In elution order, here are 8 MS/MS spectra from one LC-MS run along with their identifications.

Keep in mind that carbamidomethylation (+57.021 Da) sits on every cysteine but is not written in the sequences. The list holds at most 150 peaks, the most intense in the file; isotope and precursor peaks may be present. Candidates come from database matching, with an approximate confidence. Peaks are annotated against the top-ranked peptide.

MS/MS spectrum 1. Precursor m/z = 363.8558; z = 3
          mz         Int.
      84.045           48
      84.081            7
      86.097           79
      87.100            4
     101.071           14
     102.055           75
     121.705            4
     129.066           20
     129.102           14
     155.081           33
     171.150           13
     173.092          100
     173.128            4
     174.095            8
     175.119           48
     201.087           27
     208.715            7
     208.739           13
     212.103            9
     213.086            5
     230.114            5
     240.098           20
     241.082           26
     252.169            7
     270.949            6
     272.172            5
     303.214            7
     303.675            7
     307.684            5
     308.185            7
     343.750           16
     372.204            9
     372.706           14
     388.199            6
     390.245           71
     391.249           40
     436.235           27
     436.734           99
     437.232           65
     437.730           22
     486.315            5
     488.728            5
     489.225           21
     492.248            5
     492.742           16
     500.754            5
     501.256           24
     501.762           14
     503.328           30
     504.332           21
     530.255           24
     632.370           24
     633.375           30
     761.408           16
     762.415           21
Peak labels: 175.119 is y1 +R, 303.214 is y2 +K, 390.245 is y3 +S, 503.328 is y4 +I, 252.169 is y4++, 632.370 is y5 +E, 761.408 is y6 +E, 201.087 is b2 +AE, 307.684 is y5-H2O++, 372.204 is y6-H2O++, 436.235 is y7-H2O++, 436.734 is y7-NH3++, 500.754 is y8-H2O++, 501.256 is y8-NH3++, 173.092 is a2, 84.045 is Imm-E-H2O, 84.081 is Imm-K-NH3, 86.097 is Imm-L/I, 101.071 is Imm-Q, 102.055 is Imm-E, 87.100 is Imm-L/I iso1, 174.095 is a2 iso1, 391.249 is y3 iso1, 437.232 is y7-NH3++ iso1, 437.730 is y7-NH3++ iso2, 501.762 is y8-NH3++ iso1, 504.332 is y4 iso1
Top candidate: AEQEEISKR (99%)
Elemental formula: C44H76N14O18; Matched intensity: 71%; Backbone bonds with an ion: 7 of 8; Precursor neutral mass: 1088.546 Da; Order taken from the database: A1-E2

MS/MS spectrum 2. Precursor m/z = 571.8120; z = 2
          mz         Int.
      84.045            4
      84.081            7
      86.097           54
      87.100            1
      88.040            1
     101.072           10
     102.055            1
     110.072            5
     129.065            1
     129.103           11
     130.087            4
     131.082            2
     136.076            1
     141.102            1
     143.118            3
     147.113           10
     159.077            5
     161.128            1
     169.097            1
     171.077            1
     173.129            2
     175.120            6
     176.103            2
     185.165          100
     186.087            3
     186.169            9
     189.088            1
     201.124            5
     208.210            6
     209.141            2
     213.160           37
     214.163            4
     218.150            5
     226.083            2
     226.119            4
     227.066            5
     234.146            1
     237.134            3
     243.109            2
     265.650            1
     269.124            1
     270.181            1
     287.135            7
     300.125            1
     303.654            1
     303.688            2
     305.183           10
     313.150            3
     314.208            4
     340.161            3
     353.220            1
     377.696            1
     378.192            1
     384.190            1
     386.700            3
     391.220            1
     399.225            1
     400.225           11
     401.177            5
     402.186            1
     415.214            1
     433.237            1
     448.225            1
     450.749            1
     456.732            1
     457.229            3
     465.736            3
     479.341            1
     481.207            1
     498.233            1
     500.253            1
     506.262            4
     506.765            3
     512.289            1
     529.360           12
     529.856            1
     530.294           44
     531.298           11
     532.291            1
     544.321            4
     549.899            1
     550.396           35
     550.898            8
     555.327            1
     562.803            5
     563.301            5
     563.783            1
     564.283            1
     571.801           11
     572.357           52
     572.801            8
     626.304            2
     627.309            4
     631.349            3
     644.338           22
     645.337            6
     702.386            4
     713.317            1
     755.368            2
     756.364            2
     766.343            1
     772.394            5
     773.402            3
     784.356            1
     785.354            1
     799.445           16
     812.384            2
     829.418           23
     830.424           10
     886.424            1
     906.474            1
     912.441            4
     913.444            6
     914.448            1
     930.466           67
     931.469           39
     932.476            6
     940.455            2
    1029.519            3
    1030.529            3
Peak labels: 147.113 is y1 +K, 218.150 is y2 +A, 305.183 is y3 +S, 433.237 is y4 +Q, 530.294 is y5 +P, 265.650 is y5++, 644.338 is y6 +N, 772.394 is y7 +Q, 386.700 is y7++, 829.418 is y8 +G, 415.214 is y8++, 930.466 is y9 +T, 465.736 is y9++, 213.160 is b2 +LV, 314.208 is b3 +T, 129.103 is y1-H2O, 130.087 is y1-NH3, 201.124 is y2-NH3, 512.289 is y5-H2O, 627.309 is y6-NH3, 755.368 is y7-NH3, 377.696 is y7-H2O++, 378.192 is y7-NH3++, 812.384 is y8-NH3, 913.444 is y9-NH3, 456.732 is y9-H2O++, 506.262 is y10-H2O++, 353.220 is b4-H2O, 185.165 is a2, 562.803 is precursor-H2O++, 131.082 is int TG-CO, 159.077 is int TG, 186.087 is int GQ, 226.119 is int PQ, 243.109 is int QN, 269.124 is int TGQ-H2O, 287.135 is int TGQ, 313.150 is int PQS, 340.161 is int QNP, 384.190 is int PQSA, 401.177 is int TGQN, 84.045 is Imm-Q-NH3, 84.081 is Imm-K-NH3, 86.097 is Imm-L/I, 101.072 is Imm-Q, 87.100 is Imm-L/I iso1, 186.169 is a2 iso1, 214.163 is b2 iso1, 506.765 is y10-H2O++ iso1, 531.298 is y5 iso1, 563.301 is precursor-H2O++ iso1, 645.337 is y6 iso1, 773.402 is y7 iso1, 830.424 is y8 iso1, 914.448 is y9-NH3 iso1, 931.469 is y9 iso1, 932.476 is y9 iso2
Top candidate: LVTGQNPQSAK (99%)
Elemental formula: C48H83N15O17; Matched intensity: 70%; Backbone bonds with an ion: 9 of 10; Precursor neutral mass: 1141.609 Da; Order taken from the database: L1-V2

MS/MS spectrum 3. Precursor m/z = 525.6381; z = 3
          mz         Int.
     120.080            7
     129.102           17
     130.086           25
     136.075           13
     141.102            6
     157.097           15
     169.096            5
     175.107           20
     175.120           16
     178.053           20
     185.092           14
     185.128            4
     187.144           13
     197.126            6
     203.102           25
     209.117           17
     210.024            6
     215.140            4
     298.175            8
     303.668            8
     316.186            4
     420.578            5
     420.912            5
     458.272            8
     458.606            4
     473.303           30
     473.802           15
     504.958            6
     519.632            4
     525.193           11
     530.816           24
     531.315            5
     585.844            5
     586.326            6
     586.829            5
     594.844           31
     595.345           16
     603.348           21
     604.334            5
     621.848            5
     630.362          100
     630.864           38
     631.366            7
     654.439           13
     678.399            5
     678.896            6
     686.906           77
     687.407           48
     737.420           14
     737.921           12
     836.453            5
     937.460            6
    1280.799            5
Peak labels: 175.120 is y1 +R, 654.439 is y5, 473.303 is y7++ +KY, 530.816 is y8++ +D, 594.844 is y9++ +Q, 630.362 is y10++ +A, 420.578 is y10+++, 686.906 is y11++ +L, 458.272 is y11+++, 203.102 is b2 +TT, 316.186 is b3 +L, 585.844 is y9-H2O++, 586.326 is y9-NH3++, 621.848 is y10-NH3++, 185.092 is b2-H2O, 298.175 is b3-H2O, 175.107 is a2, 519.632 is precursor-H2O+++, 185.128 is int LA, 187.144 is int TL-CO, 197.126 is int TL-H2O, 215.140 is int TL, 136.075 is Imm-Y, 420.912 is y10+++ iso1, 458.606 is y11+++ iso1, 473.802 is y7++ iso1, 531.315 is y8++ iso1, 586.829 is y9-NH3++ iso1, 595.345 is y9++ iso1, 630.864 is y10++ iso1, 631.366 is y10++ iso2, 687.407 is y11++ iso1
Top candidate: TTLAQDKYPIIRR (99%)
Elemental formula: C70H119N21O20; Matched intensity: 72%; Backbone bonds with an ion: 7 of 12; Precursor neutral mass: 1573.892 Da; Order taken from the database: K7-Y8, P9-R12

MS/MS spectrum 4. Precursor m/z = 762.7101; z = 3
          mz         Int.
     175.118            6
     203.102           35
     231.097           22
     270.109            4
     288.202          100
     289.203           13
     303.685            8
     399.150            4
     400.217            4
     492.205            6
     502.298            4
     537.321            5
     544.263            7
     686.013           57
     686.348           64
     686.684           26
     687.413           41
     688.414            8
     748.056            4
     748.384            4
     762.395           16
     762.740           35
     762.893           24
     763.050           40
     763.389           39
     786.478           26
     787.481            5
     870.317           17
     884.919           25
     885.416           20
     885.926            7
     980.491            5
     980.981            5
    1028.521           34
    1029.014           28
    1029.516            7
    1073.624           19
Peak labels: 175.118 is y1 +R, 288.202 is y2 +I, 502.298 is y4 +VD, 687.413 is y6 +GK, 786.478 is y7 +V, 1073.624 is y10 +SSL, 537.321 is y10++, 1028.521 is y19++, 686.013 is y19+++, 231.097 is b2 +TE, 203.102 is a2, 270.109 is int PGD, 399.150 is int EPGD, 400.217 is int GKVD, 289.203 is y2 iso1, 686.348 is y19+++ iso1, 686.684 is y19+++ iso2, 688.414 is y6 iso1, 787.481 is y7 iso1, 1029.014 is y19++ iso1, 1029.516 is y19++ iso2
Top candidate: TEPGDENNQDISSLVGKVDIR (90%)
Elemental formula: C94H156N28O38; Matched intensity: 66%; Backbone bonds with an ion: 7 of 20; Precursor neutral mass: 2285.108 Da; Order taken from the database: T1-E2, P3-I11, S12-L14, G16-K17, V18-D19

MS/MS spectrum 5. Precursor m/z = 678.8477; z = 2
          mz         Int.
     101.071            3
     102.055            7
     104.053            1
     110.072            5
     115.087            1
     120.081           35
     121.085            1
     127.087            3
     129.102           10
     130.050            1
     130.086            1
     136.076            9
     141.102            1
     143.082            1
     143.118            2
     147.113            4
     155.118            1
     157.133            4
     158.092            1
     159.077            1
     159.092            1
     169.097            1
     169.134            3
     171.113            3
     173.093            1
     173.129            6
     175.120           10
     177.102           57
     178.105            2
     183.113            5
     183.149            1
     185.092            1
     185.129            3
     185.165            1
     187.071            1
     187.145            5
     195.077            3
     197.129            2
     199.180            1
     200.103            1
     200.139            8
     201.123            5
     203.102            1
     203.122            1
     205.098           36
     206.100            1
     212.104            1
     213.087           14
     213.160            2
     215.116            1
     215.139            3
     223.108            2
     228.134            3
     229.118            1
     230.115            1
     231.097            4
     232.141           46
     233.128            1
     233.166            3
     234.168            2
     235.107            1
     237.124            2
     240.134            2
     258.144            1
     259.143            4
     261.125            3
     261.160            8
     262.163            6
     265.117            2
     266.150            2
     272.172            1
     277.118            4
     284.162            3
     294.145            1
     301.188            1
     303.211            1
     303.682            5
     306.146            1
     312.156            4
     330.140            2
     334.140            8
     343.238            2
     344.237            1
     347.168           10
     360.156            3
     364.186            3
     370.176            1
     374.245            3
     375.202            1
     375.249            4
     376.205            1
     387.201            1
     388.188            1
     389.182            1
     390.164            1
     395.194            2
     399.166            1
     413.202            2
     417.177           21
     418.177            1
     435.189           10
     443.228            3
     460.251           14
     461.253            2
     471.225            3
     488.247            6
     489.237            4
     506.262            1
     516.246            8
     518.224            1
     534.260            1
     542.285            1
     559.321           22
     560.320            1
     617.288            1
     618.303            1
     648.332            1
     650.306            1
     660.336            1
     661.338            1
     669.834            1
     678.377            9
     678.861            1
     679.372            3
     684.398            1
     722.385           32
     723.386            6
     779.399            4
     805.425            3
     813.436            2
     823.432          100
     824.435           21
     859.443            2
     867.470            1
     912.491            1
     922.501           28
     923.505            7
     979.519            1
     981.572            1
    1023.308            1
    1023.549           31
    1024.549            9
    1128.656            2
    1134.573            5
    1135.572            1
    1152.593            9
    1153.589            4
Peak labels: 175.120 is y1 +R, 232.141 is y2 +G, 347.168 is y3 +D, 460.251 is y4 +L, 559.321 is y5 +V, 722.385 is y6 +Y, 823.432 is y7 +T, 922.501 is y8 +V, 1023.549 is y9 +T, 1152.593 is y10 +E, 205.098 is b2 +GF, 334.140 is b3 +E, 435.189 is b4 +T, 534.260 is b5 +V, 158.092 is y1-NH3, 215.116 is y2-NH3, 330.140 is y3-NH3, 443.228 is y4-NH3, 805.425 is y7-H2O, 1134.573 is y10-H2O, 417.177 is b4-H2O, 516.246 is b5-H2O, 617.288 is b6-H2O, 177.102 is a2, 306.146 is a3, 506.262 is a5, 669.834 is precursor-H2O++, 173.129 is int TV-CO, 183.113 is int TV-H2O, 185.165 is int VL-CO, 201.123 is int TV, 203.102 is int ET-CO, 213.087 is int ET-H2O, 213.160 is int VL, 229.118 is int LD, 231.097 is int ET, 237.124 is int TY-CO, 265.117 is int TY, 277.118 is int FE, 364.186 is int VTY, 102.055 is Imm-E, 120.081 is Imm-F, 136.076 is Imm-Y, 121.085 is Imm-F iso1, 178.105 is a2 iso1, 206.100 is b2 iso1, 418.177 is b4-H2O iso1, 461.253 is y4 iso1, 560.320 is y5 iso1, 723.386 is y6 iso1, 824.435 is y7 iso1, 923.505 is y8 iso1, 1024.549 is y9 iso1, 1135.572 is y10-H2O iso1, 1153.589 is y10 iso1
Top candidate: GFETVTYVLDGR (99%)
Elemental formula: C61H93N15O20; Matched intensity: 75%; Backbone bonds with an ion: 10 of 11; Precursor neutral mass: 1355.681 Da; Order taken from the database: G1-F2

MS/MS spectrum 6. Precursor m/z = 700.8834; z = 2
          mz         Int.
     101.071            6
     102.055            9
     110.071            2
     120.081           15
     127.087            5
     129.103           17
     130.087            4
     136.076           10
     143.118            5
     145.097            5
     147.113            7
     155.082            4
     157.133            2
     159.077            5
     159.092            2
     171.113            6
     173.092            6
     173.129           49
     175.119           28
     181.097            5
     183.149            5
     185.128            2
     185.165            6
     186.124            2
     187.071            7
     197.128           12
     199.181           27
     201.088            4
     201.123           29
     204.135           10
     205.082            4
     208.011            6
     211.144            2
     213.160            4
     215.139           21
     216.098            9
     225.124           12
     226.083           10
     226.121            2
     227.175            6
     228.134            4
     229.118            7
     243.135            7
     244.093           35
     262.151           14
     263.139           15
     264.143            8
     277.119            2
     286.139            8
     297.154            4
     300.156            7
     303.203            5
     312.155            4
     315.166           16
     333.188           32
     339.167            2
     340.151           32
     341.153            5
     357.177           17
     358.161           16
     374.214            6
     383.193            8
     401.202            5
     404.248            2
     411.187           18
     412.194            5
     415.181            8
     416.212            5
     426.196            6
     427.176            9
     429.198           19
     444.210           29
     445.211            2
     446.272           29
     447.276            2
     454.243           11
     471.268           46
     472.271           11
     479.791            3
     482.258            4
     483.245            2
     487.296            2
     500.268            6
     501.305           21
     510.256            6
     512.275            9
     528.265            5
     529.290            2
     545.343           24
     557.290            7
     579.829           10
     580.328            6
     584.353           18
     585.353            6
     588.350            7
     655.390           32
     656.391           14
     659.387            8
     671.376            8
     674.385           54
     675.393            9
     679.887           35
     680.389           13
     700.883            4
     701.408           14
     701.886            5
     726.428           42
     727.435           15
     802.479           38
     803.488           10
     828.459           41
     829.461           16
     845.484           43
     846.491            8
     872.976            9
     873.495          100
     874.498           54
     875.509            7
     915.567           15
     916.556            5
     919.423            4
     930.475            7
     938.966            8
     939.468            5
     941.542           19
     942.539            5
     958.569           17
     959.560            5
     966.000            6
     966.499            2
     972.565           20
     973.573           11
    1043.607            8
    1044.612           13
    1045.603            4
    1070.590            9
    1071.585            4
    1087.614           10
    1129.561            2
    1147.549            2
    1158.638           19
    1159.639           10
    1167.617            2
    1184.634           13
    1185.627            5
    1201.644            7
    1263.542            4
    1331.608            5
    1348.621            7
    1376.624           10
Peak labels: 175.119 is y1 +R, 374.214 is y3 +AQ, 471.268 is y4 +P, 584.353 is y5 +L, 655.390 is y6 +A, 726.428 is y7 +A, 873.495 is y8 +F, 972.565 is y9 +V, 1043.607 is y10 +A, 1158.638 is y11 +D, 243.135 is b2 +EL, 358.161 is b3 +D, 429.198 is b4 +A, 528.265 is b5 +V, 454.243 is y4-NH3, 225.124 is b2-H2O, 340.151 is b3-H2O, 411.187 is b4-H2O, 510.256 is b5-H2O, 102.055 is a1, 215.139 is a2, 401.202 is a4, 700.883 is precursor++, 286.139 is int DAV, 297.154 is int PAQ, 300.156 is int LDA, 101.071 is Imm-Q, 120.081 is Imm-F, 341.153 is b3-H2O iso1, 472.271 is y4 iso1, 585.353 is y5 iso1, 656.391 is y6 iso1, 727.435 is y7 iso1, 874.498 is y8 iso1, 875.509 is y8 iso2, 973.573 is y9 iso1, 1159.639 is y11 iso1
Top candidate: ELDAVFAALPAQR (99%)
Elemental formula: C63H101N17O19; Matched intensity: 36%; Backbone bonds with an ion: 10 of 12; Precursor neutral mass: 1399.752 Da; Order taken from the database: E1-L2, A11-Q12

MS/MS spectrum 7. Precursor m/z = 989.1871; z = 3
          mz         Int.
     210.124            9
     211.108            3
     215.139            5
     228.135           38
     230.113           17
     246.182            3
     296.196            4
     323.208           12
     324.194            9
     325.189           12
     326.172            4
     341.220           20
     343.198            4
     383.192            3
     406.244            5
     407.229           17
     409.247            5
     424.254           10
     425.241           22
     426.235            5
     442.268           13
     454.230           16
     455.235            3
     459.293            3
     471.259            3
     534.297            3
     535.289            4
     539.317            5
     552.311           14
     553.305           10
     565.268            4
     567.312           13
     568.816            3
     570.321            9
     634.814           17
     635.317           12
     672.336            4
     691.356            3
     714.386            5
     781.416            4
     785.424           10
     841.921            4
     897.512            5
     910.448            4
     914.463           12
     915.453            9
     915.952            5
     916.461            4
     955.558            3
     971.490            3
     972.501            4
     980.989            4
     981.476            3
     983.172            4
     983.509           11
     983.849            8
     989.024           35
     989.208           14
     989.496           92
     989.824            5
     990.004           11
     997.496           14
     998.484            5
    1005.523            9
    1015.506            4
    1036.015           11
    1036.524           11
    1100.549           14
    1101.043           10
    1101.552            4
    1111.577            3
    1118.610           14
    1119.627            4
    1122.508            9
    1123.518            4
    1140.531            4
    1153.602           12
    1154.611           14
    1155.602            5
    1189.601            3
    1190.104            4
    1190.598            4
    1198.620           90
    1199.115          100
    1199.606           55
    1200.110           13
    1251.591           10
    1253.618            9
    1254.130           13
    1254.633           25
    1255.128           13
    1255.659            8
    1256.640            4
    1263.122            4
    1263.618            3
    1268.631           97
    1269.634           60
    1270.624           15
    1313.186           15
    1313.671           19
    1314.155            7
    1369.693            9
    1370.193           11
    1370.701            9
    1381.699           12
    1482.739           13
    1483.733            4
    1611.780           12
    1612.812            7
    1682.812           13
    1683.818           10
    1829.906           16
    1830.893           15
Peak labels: 246.182 is y2 +VK, 409.247 is y3 +Y, 781.416 is y6 +TRD, 910.448 is y7 +E, 1268.631 is y10 +PFN, 634.814 is y10++, 1381.699 is y11 +I, 691.356 is y11++, 1482.739 is y12 +T, 1611.780 is y13 +E, 1682.812 is y14 +A, 841.921 is y14++, 1829.906 is y15 +F, 915.453 is y15++, 1036.015 is y18++ +GAI, 1100.549 is y19++ +E, 1198.620 is y21++ +PV, 1313.186 is y23++ +TQ, 1369.693 is y24++ +L, 228.135 is b2 +QV, 341.220 is b3 +L, 442.268 is b4 +T, 570.321 is b5 +Q, 1251.591 is y10-NH3, 1189.601 is y21-H2O++, 1253.618 is y22-H2O++, 210.124 is b2-H2O, 211.108 is b2-NH3, 323.208 is b3-H2O, 324.194 is b3-NH3, 424.254 is b4-H2O, 425.241 is b4-NH3, 552.311 is b5-H2O, 553.305 is b5-NH3, 1005.523 is b10-H2O, 1118.610 is b11-H2O, 1119.627 is b11-NH3, 983.172 is precursor-H2O+++, 983.509 is precursor-NH3+++, 215.139 is int LT, 230.113 is int TQ, 326.172 is int PVE, 343.198 is int LTQ, 383.192 is int PVEG, 426.235 is int TQPV, 454.230 is int QPVE, 567.312 is int PVEGAI, 455.235 is int QPVE iso1, 635.317 is y10++ iso1, 915.952 is y15++ iso1, 916.461 is y15++ iso2, 983.849 is precursor-NH3+++ iso1, 1036.524 is y18++ iso1, 1101.043 is y19++ iso1, 1101.552 is y19++ iso2, 1190.104 is y21-H2O++ iso1, 1190.598 is y21-H2O++ iso2, 1199.115 is y21++ iso1, 1199.606 is y21++ iso2, 1200.110 is y21++ iso3, 1254.130 is y22-H2O++ iso1, 1254.633 is y22-H2O++ iso2, 1255.128 is y22-H2O++ iso3, 1269.634 is y10 iso1, 1370.193 is y24++ iso1, 1370.701 is y24++ iso2, 1483.733 is y12 iso1, 1683.818 is y14 iso1
Top candidate: QVLTQPVEGAIFAETIPFNETRDYVK (99%)
Elemental formula: C135H209N33O42; Matched intensity: 70%; Backbone bonds with an ion: 16 of 25; Precursor neutral mass: 2964.539 Da; Order taken from the database: Q1-V2, P6-V7, G9-I11, P17-N19, T21-D23, V25-K26

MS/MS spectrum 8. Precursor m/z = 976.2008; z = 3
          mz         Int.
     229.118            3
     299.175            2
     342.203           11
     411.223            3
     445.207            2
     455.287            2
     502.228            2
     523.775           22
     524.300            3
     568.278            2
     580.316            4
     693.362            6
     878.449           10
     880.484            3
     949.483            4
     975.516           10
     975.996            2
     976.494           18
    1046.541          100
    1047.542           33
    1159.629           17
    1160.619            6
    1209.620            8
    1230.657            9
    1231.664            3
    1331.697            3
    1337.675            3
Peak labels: 693.362 is y5, 411.223 is y6++ +Q, 878.449 is y7 +G, 949.483 is y8 +A, 1046.541 is y9 +P, 523.775 is y9++, 1159.629 is y10 +L, 580.316 is y10++, 1230.657 is y11 +A, 1331.697 is y12 +T, 229.118 is b2 +ID, 342.203 is b3 +L, 455.287 is b4 +L, 524.300 is b5-H2O, 1047.542 is y9 iso1, 1231.664 is y11 iso1
Top candidate: IDLLSLTNGALADLGQTALPAGQYQQVR (90%)
Elemental formula: C128H212N36O42; Matched intensity: 80%; Backbone bonds with an ion: 11 of 27; Precursor neutral mass: 2925.581 Da; Order taken from the database: I1-D2, S5-Q16, Y24-R28

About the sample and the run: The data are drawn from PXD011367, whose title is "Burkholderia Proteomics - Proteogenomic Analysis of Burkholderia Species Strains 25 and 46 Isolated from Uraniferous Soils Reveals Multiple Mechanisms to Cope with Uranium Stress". Sample origin: Burkholderia sp. H5.7(2011). Recorded for this sample: strain: SRS-46; genome: SAMN08567954; material: cells; treatment: untreated (no uranium); dose: 0 µM uranium; time: 1 day; medium: 4 M medium with 0.04% yeast extract. Proteins were digested with trypsin. The spectra were recorded on Q Exactive.